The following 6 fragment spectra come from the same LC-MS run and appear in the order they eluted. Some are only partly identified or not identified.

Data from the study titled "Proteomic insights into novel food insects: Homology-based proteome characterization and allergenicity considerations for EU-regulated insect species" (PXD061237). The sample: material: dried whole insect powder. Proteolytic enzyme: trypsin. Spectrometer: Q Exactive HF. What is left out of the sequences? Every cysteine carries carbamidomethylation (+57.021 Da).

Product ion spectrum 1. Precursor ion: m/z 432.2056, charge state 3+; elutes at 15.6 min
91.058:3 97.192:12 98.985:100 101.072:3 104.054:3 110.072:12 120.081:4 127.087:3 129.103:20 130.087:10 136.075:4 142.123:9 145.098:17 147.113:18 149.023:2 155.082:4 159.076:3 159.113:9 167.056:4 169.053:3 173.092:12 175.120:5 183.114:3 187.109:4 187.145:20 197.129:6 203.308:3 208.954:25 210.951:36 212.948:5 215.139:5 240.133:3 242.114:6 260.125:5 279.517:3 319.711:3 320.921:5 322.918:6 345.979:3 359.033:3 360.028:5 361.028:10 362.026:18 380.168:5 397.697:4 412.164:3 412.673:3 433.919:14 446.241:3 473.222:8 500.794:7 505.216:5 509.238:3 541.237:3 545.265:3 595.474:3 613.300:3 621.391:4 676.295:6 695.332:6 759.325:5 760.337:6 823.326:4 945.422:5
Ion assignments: y1 = 147.113, y6 = 676.295, y7 = 823.326, y7 2+ = 412.164, y9 2+ = 505.216, b2 = 215.139, y1-H2O = 129.103, y1-NH3 = 130.087, y7-CH4SO = 759.325, y7-CH4SO 2+ = 380.168, y9-CH4SO = 945.422, b2-H2O = 197.129, a2 = 187.145, imm(M) = 104.054, imm(H) = 110.072
Candidate peptides:
1. ITASVM[Oxidation]HM[Oxidation]GGMK	leaning
2. ITASVM[Oxidation]HMGGM[Oxidation]K	doubtful
Precursor neutral mass: 1293.595 Da

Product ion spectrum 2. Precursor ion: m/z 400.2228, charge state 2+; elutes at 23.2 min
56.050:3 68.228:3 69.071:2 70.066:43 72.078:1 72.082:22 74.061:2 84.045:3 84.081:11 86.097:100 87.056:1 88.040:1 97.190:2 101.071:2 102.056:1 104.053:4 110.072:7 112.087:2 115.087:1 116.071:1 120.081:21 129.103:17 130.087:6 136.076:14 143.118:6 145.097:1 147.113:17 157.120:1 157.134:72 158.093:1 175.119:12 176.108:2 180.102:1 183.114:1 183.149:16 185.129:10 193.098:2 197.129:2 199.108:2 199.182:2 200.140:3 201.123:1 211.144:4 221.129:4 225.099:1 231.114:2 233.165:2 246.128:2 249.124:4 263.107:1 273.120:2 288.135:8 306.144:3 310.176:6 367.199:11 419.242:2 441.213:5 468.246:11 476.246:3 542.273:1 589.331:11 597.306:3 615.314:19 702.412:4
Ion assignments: y1 = 147.113, y2 = 310.176, y3 = 367.199, y4 = 468.246, y5 = 615.314, b2 = 185.129, y1-H2O = 129.103, y1-NH3 = 130.087, y5-H2O = 597.306, a2 = 157.134, internal FT-CO = 221.129, internal FT-H2O = 231.114, internal FT = 249.124, internal FTG-H2O = 288.135, internal FTG = 306.144, imm(T) = 74.061, imm(K-NH3) = 84.081, imm(L/I) = 86.097, imm(F) = 120.081, imm(Y) = 136.076
Candidate peptides:
1. AIFTGYK	fairly confident
Calculated mass: 798.4276 Da | Precursor mass error: +4.3 ppm | Precursor neutral mass: 798.431 Da | Stretches of unproven order: A1-I2

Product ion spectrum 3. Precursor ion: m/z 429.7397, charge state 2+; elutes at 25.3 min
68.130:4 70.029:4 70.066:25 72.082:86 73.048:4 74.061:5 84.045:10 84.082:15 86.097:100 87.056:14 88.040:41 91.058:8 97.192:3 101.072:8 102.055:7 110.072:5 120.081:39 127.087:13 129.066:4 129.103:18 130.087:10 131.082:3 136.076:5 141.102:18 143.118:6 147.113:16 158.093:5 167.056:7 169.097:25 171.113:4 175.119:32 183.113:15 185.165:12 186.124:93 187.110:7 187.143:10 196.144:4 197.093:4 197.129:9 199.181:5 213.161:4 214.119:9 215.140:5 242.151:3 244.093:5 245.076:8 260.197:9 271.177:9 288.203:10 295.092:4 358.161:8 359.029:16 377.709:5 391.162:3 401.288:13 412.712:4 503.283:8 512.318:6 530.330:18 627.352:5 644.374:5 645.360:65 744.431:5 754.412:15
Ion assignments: y1 = 175.119, y2 = 288.203, y3 = 401.288, y4 = 530.330, y5 = 645.360, y6 = 744.431, b2 = 214.119, y1-NH3 = 158.093, y2-NH3 = 271.177, y4-H2O = 512.318, y5-H2O = 627.352, b2-NH3 = 197.093, a1 = 87.056, a2 = 186.124, internal DE = 245.076, internal DEL = 358.161, imm(V) = 72.082, imm(E-H2O) = 84.045, imm(L/I) = 86.097, imm(D) = 88.040, imm(E) = 102.055
Candidate peptides:
1. NVDELLR	leaning
2. NVDEILR	doubtful
Precursor neutral mass: 857.465 Da

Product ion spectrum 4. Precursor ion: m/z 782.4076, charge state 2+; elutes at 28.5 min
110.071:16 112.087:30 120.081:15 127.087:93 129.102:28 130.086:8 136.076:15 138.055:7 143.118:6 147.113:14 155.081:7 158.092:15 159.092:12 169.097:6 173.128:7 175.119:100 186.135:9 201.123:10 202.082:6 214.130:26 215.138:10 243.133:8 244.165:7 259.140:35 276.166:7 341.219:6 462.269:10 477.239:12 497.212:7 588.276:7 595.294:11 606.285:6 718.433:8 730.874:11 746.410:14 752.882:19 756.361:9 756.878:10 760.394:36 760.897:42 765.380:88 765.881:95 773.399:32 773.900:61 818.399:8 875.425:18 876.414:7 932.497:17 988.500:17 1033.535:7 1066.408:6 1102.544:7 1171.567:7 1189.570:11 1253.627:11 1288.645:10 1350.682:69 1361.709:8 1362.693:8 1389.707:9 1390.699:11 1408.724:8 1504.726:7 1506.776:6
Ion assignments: no ion series assigned
Candidate peptides: no peptide assigned
Precursor neutral mass: 1562.801 Da

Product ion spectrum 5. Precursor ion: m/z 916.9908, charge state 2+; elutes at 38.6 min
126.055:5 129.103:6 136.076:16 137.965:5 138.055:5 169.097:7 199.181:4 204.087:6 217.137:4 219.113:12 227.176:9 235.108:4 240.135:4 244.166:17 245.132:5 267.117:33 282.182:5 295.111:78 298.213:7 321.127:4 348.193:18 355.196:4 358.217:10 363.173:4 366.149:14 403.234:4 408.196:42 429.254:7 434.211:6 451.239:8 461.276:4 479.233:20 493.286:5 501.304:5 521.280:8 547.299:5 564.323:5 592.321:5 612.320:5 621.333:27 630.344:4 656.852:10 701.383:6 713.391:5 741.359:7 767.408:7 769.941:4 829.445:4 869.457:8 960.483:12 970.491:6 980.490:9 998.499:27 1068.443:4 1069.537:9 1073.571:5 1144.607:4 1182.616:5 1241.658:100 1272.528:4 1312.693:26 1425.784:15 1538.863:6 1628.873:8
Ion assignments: y2 = 244.166, y4 = 501.304, y5 = 630.344, y6 = 701.383, y7 = 829.445, y8 = 960.483, y9 = 1073.571, y10 = 1144.607, y11 = 1241.658, y11 2+ = 621.333, y12 = 1312.693, y12 2+ = 656.852, y13 = 1425.784, y13 2+ = 713.391, y14 = 1538.863, y14 2+ = 769.941, b2 = 295.111, b3 = 408.196, b4 = 521.280, b5 = 592.321, y1-H2O = 129.103, y3-H2O = 355.196, a2 = 267.117, a4 = 493.286, a5 = 564.323, internal AP = 169.097, internal IL-CO = 199.181, internal MI-CO = 217.137, internal IL = 227.176, internal APA = 240.135, internal MI = 245.132, internal LAP = 282.182, internal ILA = 298.213, internal MIL = 358.217, internal MILA = 429.254, internal PAIMQA = 612.320, imm(Y) = 136.076
Candidate peptides:
1. YMILAPAIMQAEKEPK	confident
Calculated mass: 1831.9576 Da | Precursor mass error: +5.1 ppm | Precursor neutral mass: 1831.967 Da | Stretches of unproven order: Y1-M2, K13-E14, P15-K16

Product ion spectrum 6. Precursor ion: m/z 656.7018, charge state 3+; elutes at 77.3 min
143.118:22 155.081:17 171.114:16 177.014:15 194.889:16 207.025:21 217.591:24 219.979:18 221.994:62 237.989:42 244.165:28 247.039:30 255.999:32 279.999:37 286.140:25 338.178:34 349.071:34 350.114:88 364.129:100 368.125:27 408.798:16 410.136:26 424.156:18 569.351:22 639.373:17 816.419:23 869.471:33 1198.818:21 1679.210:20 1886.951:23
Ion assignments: no ion series assigned
Candidate peptides: unassigned
Precursor neutral mass: 1967.084 Da